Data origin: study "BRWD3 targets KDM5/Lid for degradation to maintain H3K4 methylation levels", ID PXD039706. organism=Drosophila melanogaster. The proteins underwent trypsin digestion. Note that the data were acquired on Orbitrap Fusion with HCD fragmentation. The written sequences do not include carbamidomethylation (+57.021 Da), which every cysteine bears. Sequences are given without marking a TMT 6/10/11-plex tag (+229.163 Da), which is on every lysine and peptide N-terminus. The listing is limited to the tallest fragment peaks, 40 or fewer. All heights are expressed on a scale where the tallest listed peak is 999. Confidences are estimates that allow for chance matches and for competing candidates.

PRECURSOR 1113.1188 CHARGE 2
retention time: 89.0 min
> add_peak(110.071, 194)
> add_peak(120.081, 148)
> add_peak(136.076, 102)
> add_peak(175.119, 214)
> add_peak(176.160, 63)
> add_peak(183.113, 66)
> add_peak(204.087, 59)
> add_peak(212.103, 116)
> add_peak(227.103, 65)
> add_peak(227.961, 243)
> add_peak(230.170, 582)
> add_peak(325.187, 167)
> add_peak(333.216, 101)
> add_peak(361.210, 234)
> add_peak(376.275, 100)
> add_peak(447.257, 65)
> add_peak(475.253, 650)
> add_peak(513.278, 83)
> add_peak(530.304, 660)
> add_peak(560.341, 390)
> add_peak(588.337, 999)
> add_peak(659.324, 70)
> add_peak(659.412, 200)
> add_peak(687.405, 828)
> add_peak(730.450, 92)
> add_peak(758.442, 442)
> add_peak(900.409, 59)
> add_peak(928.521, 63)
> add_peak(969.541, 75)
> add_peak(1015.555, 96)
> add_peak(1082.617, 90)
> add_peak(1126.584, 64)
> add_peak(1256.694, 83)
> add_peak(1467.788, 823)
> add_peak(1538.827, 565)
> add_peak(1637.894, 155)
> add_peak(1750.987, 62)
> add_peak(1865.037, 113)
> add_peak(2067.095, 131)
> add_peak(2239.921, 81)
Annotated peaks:
m/z 588.337: b3
m/z 687.405: b4
m/z 1467.788: y14
m/z 530.304: y5
m/z 475.253: b2
m/z 230.170: tag ion
m/z 1538.827: y15
m/z 758.442: b5
m/z 560.341: a3
m/z 361.210: b1
m/z 175.119: y1
m/z 659.412: a4
m/z 325.187: internal PNL
m/z 1637.894: y16
m/z 212.103: internal PN
m/z 1865.037: y18
m/z 333.216: a1
m/z 1015.555: y10
m/z 730.450: a5
m/z 1082.617: b8
m/z 513.278: y5-NH3
m/z 1256.694: y12
m/z 969.541: b7
m/z 447.257: a2
m/z 1126.584: y11-NH3
m/z 928.521: y9
m/z 1750.987: y17
Top candidate: MNLVAPNLQSLIGDQVGAR
Confidence: firm, 99%
Modified residues: only the fixed ones
Calculated mass: 2224.2201 Da
Explained intensity: 85%
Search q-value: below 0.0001
Species: Drosophila melanogaster
Precursor neutral mass: 2224.223 Da
Stretches of unproven order: P6-N7, L11-D14, Q15-A18